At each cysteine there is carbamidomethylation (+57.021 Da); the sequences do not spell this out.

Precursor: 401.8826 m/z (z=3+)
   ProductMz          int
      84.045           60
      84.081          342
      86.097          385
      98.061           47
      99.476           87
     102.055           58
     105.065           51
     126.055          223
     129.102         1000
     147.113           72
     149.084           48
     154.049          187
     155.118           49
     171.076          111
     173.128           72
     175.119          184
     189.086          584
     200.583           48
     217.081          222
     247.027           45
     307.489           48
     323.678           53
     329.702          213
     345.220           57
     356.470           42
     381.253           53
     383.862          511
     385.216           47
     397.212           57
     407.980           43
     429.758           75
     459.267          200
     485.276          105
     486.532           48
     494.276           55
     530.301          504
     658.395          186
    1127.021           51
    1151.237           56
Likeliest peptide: SEESLKANVAR (high)
Theoretical neutral mass: 1202.6255 Da; Explained intensity: 51%; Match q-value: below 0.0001; Protein match: 60S ribosomal protein L13 (PTTT1_LOCUS20560, A0A8J9X4C2); Stretches of unproven order: S1-E2, S4-L5, V9-A10
Annotated peaks:
y1	175.119
y3	345.220
y4	459.267
y5	530.301
y6	658.395
y6²⁺	329.702
y8²⁺	429.758
y9²⁺	494.276
b2	217.081
y9-H2O²⁺	485.276
a2	189.086
immonium E-H2O	84.045
immonium K-NH3	84.081
immonium L/I	86.097
immonium E	102.055

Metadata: Origin (species): Phaeodactylum tricornutum. Sample conditions: material: cells. The digestion used trypsin. Mass spectrometer: Q Exactive Plus.